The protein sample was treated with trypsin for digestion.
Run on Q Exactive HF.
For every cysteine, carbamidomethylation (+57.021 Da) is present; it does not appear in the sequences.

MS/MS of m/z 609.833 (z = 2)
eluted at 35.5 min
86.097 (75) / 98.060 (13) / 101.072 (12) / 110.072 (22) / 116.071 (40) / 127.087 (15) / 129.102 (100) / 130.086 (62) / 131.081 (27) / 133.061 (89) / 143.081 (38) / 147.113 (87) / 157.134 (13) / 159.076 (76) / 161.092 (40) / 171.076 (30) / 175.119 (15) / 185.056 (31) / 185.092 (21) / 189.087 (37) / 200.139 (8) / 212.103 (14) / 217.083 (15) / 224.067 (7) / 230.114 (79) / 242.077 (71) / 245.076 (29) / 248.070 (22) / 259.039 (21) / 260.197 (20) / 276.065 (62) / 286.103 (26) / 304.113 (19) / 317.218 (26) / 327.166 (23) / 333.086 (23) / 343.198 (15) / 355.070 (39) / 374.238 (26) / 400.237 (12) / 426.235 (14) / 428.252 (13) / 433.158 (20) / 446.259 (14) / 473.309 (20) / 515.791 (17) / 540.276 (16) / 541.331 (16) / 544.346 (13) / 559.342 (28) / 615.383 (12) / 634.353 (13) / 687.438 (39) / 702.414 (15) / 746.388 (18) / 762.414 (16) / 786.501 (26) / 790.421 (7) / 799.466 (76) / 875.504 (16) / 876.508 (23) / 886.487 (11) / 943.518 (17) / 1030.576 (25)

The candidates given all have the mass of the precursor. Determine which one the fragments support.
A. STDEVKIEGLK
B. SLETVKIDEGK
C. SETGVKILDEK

Option A. Matches (b and y ions) = 12 for A, 2 for B and 3 for C.

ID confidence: confident
Annotated peaks: [(147.11, "y1"), (260.20, "y2"), (317.22, "y3"), (446.26, "y4"), (559.34, "y5"), (687.44, "y6"), (786.50, "y7"), (1030.58, "y9"), (515.79, "y9^2+"), (189.09, "b2"), (304.11, "b3"), (433.16, "b4"), (129.10, "y1-H2O"), (130.09, "y1-NH3"), (428.25, "y4-H2O"), (541.33, "y5-H2O"), (171.08, "b2-H2O"), (286.10, "b3-H2O"), (161.09, "a2"), (86.10, "imm. L/I")]